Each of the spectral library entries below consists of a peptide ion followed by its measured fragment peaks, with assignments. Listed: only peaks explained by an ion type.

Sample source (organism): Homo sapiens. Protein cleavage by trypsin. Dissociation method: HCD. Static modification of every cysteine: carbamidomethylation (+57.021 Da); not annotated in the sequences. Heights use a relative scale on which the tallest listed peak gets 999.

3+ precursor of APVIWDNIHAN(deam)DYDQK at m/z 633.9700
101.072 109 imm(Q)
110.072 218 imm(H)
129.102 981 y1-H2O
130.087 261 y1-NH3
136.076 999 imm(Y)
141.102 630 a2
147.113 525 y1
159.091 321 imm(W)
169.097 814 b2
257.161 248 y2-H2O
258.145 392 y2-NH3
268.166 485 b3
275.171 381 y2
353.255 135 a4
381.250 70 b4
390.200 118 y3
535.261 72 y4-H2O
553.261 150 y4
668.289 132 y5
760.324 352 y12++
783.321 221 y6
816.871 308 y13++
854.356 267 y7
866.397 196 y14++
991.409 347 y8
Match confidence: near certain, 99%

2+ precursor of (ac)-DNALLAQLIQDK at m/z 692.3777
101.071 56 imm(Q)
129.102 283 y1-H2O
130.086 100 y1-NH3
147.113 172 y1
158.045 92 b1
158.092 155 internal NA-CO
186.087 74 internal NA
200.104 66 internal AQ
254.078 104 b2-H2O
262.140 83 y2
272.088 840 b2
313.187 243 internal LAQ
315.129 199 a3
343.125 999 b3
372.188 62 y3-H2O
373.172 167 y3-NH3
390.199 172 y3
426.270 68 internal LLAQ
439.181 53 b4-NH3
456.211 312 b4
503.276 55 y4
616.364 54 y5
815.457 261 y7
928.537 286 y8
Match confidence: near certain, 99%